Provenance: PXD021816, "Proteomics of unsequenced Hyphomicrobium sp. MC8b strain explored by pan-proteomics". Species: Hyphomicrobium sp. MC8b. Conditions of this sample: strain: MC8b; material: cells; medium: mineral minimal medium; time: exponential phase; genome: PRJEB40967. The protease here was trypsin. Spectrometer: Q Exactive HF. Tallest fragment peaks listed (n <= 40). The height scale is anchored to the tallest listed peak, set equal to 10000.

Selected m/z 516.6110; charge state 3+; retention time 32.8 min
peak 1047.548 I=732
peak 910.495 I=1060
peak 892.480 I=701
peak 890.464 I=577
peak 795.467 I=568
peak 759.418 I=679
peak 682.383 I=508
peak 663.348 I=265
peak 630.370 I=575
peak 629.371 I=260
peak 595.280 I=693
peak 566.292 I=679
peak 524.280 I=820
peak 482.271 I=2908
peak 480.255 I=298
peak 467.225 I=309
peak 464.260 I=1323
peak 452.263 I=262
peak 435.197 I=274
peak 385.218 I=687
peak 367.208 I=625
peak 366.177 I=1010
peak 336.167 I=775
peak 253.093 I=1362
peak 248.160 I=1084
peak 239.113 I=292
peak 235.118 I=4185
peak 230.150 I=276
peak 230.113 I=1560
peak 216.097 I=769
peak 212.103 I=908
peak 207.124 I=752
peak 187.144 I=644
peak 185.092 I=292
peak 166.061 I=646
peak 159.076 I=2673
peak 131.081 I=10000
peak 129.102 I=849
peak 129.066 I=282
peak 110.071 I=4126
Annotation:
110.071: imm. H
129.066: int AG
129.102: y1-H2O
131.081: a2
159.076: b2
207.124: int PH-CO
212.103: int GAT-H2O
216.097: b3
230.113: int GAT
230.150: y2-H2O
235.118: int PH
239.113: int HT
248.160: y2
253.093: int HD
336.167: int PHT
366.177: int IHD
367.208: y3-H2O
385.218: y3
464.260: y4-H2O
467.225: int TIHD
482.271: y4
524.280: y9^2+
682.383: y6
795.467: y7
892.480: y8-H2O
910.495: y8
1047.548: y9
Interpretation: SAGATIHDISLPHTK
Confidence in the match: firm
PTMs: none
Formula: C67H110N20O22
Backbone bonds with an ion: 9 of 14
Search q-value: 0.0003
Stretches of unproven order: S1-A2, A4-I6, S10-L11, T14-K15